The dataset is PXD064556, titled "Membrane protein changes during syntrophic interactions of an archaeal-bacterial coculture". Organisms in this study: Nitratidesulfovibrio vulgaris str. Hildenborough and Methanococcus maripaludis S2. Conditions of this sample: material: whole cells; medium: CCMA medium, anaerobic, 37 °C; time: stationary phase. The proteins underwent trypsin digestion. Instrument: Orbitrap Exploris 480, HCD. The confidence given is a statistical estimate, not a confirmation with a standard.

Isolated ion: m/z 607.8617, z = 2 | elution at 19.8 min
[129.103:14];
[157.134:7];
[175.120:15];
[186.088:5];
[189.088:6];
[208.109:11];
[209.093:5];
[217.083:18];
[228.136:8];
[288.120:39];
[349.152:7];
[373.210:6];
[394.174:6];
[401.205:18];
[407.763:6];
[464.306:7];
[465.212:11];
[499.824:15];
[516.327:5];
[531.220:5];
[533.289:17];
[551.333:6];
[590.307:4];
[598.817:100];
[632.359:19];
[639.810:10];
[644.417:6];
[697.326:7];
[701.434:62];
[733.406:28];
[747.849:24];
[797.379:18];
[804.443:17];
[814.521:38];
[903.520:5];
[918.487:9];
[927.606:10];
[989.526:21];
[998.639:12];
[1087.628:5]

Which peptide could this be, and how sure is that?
{"SEALIGKEVLR": "99%"}

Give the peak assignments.
175.120 (y1), 189.088 (a2), 217.083 (b2), 288.120 (b3), 373.210 (a4), 401.205 (b4), 407.763 (y7^2+), 464.306 (y8^2+), 499.824 (y9^2+), 644.417 (y5), 701.434 (y6), 814.521 (y7), 927.606 (y8), 998.639 (y9)
Further peaks fit a co-eluting peptide: QPANATVMNLR, 2+, precursor 607.82. Ions: 533.289 (y4), 632.359 (y5), 733.406 (y6), 804.443 (y7), 918.487 (y8), 989.526 (y9)